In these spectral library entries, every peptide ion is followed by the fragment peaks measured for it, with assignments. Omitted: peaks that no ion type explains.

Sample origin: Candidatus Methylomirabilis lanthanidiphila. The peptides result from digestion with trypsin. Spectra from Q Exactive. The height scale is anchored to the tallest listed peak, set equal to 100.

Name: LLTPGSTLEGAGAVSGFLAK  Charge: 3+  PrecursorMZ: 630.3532
129.1024:63 = y1-H2O;
130.0865:30 = y1-NH3;
147.1127:42 = y1;
199.1807:100 = a2;
201.1237:22 = y2-NH3;
218.1505:32 = y2;
227.1757:80 = b2;
228.1333:12 = internal GAV;
292.1298:16 = internal SGF;
328.2246:25 = b3;
331.2366:18 = y3;
343.1620:11 = internal TPGS;
405.2132:9 = internal SGFL;
535.3253:34 = y5;
585.2917:13 = internal PGSTLE;
622.3576:98 = y6;
652.3696:11 = b7-H2O;
721.4255:65 = y7;
792.4559:33 = y8;
849.4828:78 = y9;
977.5452:42 = y11;
1106.5884:12 = y12
Confidence in the match: near certain, 99%

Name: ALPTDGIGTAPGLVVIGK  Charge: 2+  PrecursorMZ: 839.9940
129.1023:10 = y1-H2O;
130.0866:4 = y1-NH3;
147.1129:8 = y1;
157.1335:10 = a2;
171.1129:17 = internal GI;
181.0971:5 = internal PT-H2O;
185.1288:4 = b2;
199.1080:17 = internal PT;
204.1343:29 = y2;
268.1649:7 = internal PGL;
286.1399:4 = internal DGI;
296.1240:16 = internal PTD-H2O;
314.1347:40 = internal PTD;
317.2183:23 = y3;
367.2346:14 = internal PGLV;
371.1561:36 = internal PTDG;
416.2868:25 = y4;
466.3029:18 = internal PGLVV;
484.2404:19 = internal PTDGI;
515.3546:9 = y5;
527.2848:4 = a6;
537.2644:5 = b6-H2O;
555.2788:11 = b6;
640.3671:5 = y14-NH3++;
668.3575:4 = b7;
782.5131:75 = y8;
853.5508:26 = y9;
954.5988:16 = y10;
993.6100:7 = y11-H2O;
1011.6196:100 = y11;
1124.7053:10 = y12;
1181.7236:23 = y13;
1296.7434:10 = y14;
1397.8079:8 = y15;
1476.8455:11 = y16-H2O;
1494.8591:30 = y16
Confidence in the match: near certain, 99%

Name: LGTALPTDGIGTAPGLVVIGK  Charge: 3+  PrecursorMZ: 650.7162
129.1024:28 = y1-H2O;
130.0864:13 = y1-NH3;
143.1180:13 = a2;
147.1128:19 = y1;
171.1125:13 = b2;
204.1344:13 = y2;
228.1334:14 = internal GIG;
244.1660:7 = a3;
254.1497:11 = b3-H2O;
268.1654:14 = internal PGL;
314.1344:8 = internal PTD;
317.2195:11 = y3;
325.1875:10 = b4-H2O;
343.1990:14 = b4;
367.2349:23 = internal PGLV;
371.1555:8 = internal PTDG;
416.2861:8 = y4;
438.2706:9 = b5-H2O;
466.3012:22 = internal PGLVV;
484.2397:7 = internal PTDGI;
685.4630:11 = y7;
782.5157:100 = y8;
808.4192:8 = b9-H2O;
826.4264:7 = b9;
1011.6221:17 = y11
Confidence in the match: near certain, 99%